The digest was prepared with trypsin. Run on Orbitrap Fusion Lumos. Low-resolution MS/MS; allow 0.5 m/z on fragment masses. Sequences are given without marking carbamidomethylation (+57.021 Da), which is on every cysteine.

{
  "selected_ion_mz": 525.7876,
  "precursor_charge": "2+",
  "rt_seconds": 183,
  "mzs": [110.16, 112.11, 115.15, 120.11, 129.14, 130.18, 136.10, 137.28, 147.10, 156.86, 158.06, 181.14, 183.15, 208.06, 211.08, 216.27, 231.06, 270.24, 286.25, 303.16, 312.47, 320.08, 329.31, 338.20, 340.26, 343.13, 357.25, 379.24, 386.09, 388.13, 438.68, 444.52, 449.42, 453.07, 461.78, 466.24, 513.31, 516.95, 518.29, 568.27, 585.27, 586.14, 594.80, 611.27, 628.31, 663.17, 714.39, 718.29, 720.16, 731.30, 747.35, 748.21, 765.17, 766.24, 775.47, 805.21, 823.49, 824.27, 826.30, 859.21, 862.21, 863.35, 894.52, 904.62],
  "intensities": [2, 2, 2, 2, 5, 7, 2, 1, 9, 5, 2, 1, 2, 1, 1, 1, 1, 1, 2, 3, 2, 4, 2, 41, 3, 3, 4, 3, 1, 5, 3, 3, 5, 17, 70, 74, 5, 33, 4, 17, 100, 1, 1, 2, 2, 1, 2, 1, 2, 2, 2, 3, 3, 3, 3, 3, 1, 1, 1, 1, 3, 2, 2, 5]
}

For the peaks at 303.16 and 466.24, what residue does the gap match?
The residue mass of tyrosine (Y) is 163.06, which matches the gap of 163.08.

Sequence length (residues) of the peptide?
8 residues.

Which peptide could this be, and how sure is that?
RAELDYRK - near certain

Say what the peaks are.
[(585.27, "b5"), (466.24, "y3"), (516.95, "prec-18(2+)"), (453.07, "b7(2+) or b4-17"), (568.27, "b5-17"), (147.10, "y1"), (357.25, "b3"), (748.21, "b6"), (340.26, "b3-17"), (303.16, "y2"), (136.10, "immonium Y"), (329.31, "a3"), (586.14, "b5 isotope")]